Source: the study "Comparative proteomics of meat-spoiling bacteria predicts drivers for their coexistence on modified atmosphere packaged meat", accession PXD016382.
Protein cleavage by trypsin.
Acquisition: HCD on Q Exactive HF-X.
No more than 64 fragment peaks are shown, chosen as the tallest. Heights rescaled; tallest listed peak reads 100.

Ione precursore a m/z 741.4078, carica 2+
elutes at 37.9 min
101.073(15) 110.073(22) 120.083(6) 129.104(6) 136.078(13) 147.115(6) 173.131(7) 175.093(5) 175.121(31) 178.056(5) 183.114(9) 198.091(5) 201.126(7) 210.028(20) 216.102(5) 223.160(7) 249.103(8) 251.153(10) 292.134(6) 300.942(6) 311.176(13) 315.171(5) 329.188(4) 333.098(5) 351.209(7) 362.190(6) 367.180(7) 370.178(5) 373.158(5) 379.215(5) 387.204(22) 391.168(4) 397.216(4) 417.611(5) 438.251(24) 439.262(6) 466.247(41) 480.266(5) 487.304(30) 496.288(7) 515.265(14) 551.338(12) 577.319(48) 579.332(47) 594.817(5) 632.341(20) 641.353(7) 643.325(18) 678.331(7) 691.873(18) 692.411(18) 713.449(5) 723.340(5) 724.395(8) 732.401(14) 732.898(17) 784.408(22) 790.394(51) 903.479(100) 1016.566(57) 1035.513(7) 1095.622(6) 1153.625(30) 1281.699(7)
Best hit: VTQHIIFQQPDR
Certainty: firm
Modified residues: none
Monoisotopic mass: 1480.7787 Da
Matched intensity: 73%
Backbone bonds with an ion: 10 of 11
Source protein: Exodeoxyribonuclease 7 large subunit (xseA, A0AB35FZW7)
Position in protein: 300-311
Observed mass: 1480.801 Da
Fragment annotation: Q immonium = 101.073, H immonium = 110.073, F immonium = 120.083, a2+ = 173.131, y1+ = 175.121, b2-H2O+ = 183.114, b2+ = 201.126, int HI-CO = 223.160, int HI = 251.153, b3-H2O+ = 311.176, b3+ = 329.188, int TQH = 367.180, y3-NH3+ = 370.178, int QHI = 379.215, y3+ = 387.204, a4+ = 438.251, b4+ = 466.247, int TQHI = 480.266, y4+ = 515.265, a5+ = 551.338, y9++ = 577.319, b5+ = 579.332, y10-H2O++ = 632.341, y10++ = 641.353, y5+ = 643.325, y11++ = 691.873, prec-H2O++ = 732.401, prec-NH3++ = 732.898, y6+ = 790.394, y7+ = 903.479, y8+ = 1016.566, y9+ = 1153.625